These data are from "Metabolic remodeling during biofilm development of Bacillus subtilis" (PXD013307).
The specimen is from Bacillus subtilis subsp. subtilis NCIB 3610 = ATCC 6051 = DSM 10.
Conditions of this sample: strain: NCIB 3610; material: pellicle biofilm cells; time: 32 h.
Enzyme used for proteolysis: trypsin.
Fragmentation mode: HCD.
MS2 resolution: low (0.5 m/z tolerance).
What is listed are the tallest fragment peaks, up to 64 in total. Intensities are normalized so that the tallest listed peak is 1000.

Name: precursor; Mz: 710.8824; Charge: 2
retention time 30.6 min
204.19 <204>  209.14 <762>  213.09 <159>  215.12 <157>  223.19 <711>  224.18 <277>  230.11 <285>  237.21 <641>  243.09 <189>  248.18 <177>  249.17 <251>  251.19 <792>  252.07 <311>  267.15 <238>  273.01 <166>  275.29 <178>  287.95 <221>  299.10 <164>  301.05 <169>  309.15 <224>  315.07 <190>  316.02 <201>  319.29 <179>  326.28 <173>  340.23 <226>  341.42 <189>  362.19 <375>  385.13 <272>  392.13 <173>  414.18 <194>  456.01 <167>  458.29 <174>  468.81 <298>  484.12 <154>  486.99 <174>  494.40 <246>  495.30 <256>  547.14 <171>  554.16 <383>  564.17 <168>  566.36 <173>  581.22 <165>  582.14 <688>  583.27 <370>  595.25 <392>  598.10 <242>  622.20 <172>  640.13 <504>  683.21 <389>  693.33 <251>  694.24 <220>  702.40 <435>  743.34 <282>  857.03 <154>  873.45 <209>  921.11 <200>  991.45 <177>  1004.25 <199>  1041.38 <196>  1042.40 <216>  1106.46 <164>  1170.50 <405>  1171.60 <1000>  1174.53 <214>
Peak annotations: 287.95: y2 +LR, 385.13: y3 +P, 743.34: y6 +QET, 1041.38: y9 +NAI, 1170.50: y10 +E, 251.19: b2 +HL, 494.40: b4 +EN, 362.19: b3-18, 547.14: b5-18, 223.19: a2
Best hit: HLENAIQETPLR [98%]
PTMs: none; Calculated mass: 1419.7470 Da; Mass error: +2.3 ppm; Bonds covered: 6 of 11; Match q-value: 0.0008; Protein's organism: Bacillus subtilis